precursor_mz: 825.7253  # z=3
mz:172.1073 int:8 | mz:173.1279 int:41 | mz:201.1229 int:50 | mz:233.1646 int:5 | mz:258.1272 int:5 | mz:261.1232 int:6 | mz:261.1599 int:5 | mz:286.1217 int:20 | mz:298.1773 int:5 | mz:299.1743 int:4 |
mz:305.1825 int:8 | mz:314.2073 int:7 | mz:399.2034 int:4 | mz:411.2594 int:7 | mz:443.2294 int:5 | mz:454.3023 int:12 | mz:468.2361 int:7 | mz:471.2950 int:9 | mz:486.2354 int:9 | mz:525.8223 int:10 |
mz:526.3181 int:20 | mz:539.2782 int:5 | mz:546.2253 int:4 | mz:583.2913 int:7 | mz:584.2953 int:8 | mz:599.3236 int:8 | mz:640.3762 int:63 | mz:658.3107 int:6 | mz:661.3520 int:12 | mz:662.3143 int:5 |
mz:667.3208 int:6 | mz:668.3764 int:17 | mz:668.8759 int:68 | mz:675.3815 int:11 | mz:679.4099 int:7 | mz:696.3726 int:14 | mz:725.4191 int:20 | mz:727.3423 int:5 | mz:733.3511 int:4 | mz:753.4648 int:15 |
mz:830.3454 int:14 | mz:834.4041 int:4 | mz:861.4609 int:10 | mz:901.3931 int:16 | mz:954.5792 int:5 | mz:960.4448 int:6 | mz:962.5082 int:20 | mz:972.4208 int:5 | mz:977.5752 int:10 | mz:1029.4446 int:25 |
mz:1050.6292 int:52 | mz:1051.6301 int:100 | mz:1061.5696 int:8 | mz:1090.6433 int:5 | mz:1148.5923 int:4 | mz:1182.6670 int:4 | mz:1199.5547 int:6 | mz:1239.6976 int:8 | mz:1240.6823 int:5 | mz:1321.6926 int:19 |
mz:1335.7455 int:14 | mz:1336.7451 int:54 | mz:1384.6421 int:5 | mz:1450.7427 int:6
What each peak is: 172.1073 = a2; 305.1825 = y3; 468.2361 = y4; 539.2782 = y5; 546.2253 = b5-NH3; 662.3143 = b6; 727.3423 = y7; 733.3511 = b7; 830.3454 = y8; 834.4041 = b8; 901.3931 = y9; 960.4448 = b10-H2O; 972.4208 = y10; 1029.4446 = y11; 1199.5547 = y13; 1384.6421 = y15
Leading candidate: QAFTDVATGSLGQGLGAACGMAYTGK
Confidence: 90%
Explained intensity: 14%
Species: Cricetulus griseus
Measured neutral mass: 2474.154 Da

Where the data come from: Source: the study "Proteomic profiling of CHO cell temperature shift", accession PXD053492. Source organism: Cricetulus griseus. Sample conditions: strain: CHO-K1 (monoclonal antibody producing); material: cells; medium: SFM-II; treatment: 37 °C (no shift). Cleavage enzyme: trypsin. Mass spectrometer Orbitrap Eclipse, fragmentation HCD.